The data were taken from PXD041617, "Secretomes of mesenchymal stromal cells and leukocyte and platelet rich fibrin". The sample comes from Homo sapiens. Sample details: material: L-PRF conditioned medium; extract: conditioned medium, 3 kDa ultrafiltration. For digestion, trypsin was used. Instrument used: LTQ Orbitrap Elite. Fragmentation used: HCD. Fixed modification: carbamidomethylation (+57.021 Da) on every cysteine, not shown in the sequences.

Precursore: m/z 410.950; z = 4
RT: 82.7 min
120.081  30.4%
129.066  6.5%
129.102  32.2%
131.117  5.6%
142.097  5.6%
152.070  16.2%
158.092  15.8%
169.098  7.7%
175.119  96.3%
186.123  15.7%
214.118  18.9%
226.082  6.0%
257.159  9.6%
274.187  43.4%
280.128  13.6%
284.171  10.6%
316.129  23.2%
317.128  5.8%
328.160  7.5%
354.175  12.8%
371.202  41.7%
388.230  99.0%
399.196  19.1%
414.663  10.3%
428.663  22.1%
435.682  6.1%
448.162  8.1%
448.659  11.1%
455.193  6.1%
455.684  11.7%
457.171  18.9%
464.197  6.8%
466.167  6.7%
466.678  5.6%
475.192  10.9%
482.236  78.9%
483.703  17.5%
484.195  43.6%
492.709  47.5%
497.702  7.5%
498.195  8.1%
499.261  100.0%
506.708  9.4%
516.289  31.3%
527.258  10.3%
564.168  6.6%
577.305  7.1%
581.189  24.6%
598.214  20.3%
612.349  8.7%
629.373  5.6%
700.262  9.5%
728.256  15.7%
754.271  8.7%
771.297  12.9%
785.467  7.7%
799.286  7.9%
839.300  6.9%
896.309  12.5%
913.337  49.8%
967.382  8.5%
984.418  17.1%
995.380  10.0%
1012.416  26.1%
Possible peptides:
  GGVNDNFQGVLQNVR, carrying an aluminium ion in place of three protons (+23.958 Da) at an undetermined site (probable, 90%)
Protein: Thrombospondin-1 (THBS1, P07996) | Organism: Homo sapiens
Peak annotations:
120.081  30.4% (immonium F)
129.066  6.5% (?)
129.102  32.2% (?)
131.117  5.6% (?)
142.097  5.6% (?)
152.070  16.2% (?)
158.092  15.8% (y1-NH3+)
169.098  7.7% (?)
175.119  96.3% (y1+)
186.123  15.7% (a3+)
214.118  18.9% (b3+)
226.082  6.0% (?)
257.159  9.6% (y2-NH3+)
274.187  43.4% (y2+)
280.128  13.6% (?)
284.171  10.6% (?)
316.129  23.2% (?)
317.128  5.8% (?)
328.160  7.5% (b4+)
354.175  12.8% (?)
371.202  41.7% (y3-NH3+)
388.230  99.0% (y3+)
399.196  19.1% (?)
414.663  10.3% (?)
428.663  22.1% (?)
435.682  6.1% (?)
448.162  8.1% (?)
448.659  11.1% (?)
455.193  6.1% (?)
455.684  11.7% (?)
457.171  18.9% (?)
464.197  6.8% (?)
466.167  6.7% (?)
466.678  5.6% (?)
475.192  10.9% (?)
482.236  78.9% (?)
483.703  17.5% (?)
484.195  43.6% (?)
492.709  47.5% (?)
497.702  7.5% (?)
498.195  8.1% (?)
499.261  100.0% (y4-NH3+)
506.708  9.4% (?)
516.289  31.3% (y4+)
527.258  10.3% (?)
564.168  6.6% (b6-NH3+)
577.305  7.1% (?)
581.189  24.6% (b6+)
598.214  20.3% (?)
612.349  8.7% (y5-NH3+)
629.373  5.6% (y5+)
700.262  9.5% (a7+)
728.256  15.7% (b7+)
754.271  8.7% (?)
771.297  12.9% (?)
785.467  7.7% (y7+)
799.286  7.9% (?)
839.300  6.9% (?)
896.309  12.5% (b9-NH3+)
913.337  49.8% (b9+)
967.382  8.5% (?)
984.418  17.1% (?)
995.380  10.0% (b10-NH3+)
1012.416  26.1% (?)